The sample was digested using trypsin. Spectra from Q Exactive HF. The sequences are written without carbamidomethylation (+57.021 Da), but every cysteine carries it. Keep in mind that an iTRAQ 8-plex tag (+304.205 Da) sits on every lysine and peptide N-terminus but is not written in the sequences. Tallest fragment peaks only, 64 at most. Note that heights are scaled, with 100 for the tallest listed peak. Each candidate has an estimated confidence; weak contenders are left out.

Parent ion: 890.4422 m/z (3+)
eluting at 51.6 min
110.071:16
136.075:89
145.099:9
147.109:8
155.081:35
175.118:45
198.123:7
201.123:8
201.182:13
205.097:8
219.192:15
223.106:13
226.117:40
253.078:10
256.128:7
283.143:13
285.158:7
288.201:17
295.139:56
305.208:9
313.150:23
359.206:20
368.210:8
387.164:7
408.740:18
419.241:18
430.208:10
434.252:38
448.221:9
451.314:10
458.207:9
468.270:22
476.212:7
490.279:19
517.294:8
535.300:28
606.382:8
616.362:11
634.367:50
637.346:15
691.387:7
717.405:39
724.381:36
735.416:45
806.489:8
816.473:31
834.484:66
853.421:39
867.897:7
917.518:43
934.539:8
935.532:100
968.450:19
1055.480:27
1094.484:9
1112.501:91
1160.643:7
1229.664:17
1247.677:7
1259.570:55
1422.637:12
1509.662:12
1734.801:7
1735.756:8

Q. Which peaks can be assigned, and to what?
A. y1 = 175.118; y2 = 288.201; y3 = 419.241; y4 = 490.279; y5 = 637.346; y6 = 724.381; y7 = 853.421; y8 = 968.450; y9 = 1055.480; y10 = 1112.501; y11 = 1259.570; y12 = 1422.637; y13 = 1509.662; y16^2 = 867.897; b1 = 434.252; b2 = 535.300; b3 = 634.367; b4 = 735.416; b5 = 834.484; b6 = 935.532; b9 = 1160.643; b10 = 1247.677; y8-NH3^2 = 476.212; y10-H2O = 1094.484; b2-H2O = 517.294; b3-H2O = 616.362; b4-H2O = 717.405; b5-H2O = 816.473; b6-H2O = 917.518; b10-H2O = 1229.664; a3 = 606.382; a5 = 806.489; internal PG = 155.081; internal TV = 201.123; internal FG = 205.097; internal PGA = 226.117; internal TPG = 256.128; internal PGAS = 313.150; immonium Y = 136.075

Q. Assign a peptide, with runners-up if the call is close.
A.
* ETVTVTPGASYFGSDESFAMIR: 99%

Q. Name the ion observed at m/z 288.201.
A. That's y2 at m/z 288.201, in other words the last 2 residues (IR), charge 1+.

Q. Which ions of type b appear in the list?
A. b1, b2, b3, b4, b5, b6, b9 and b10.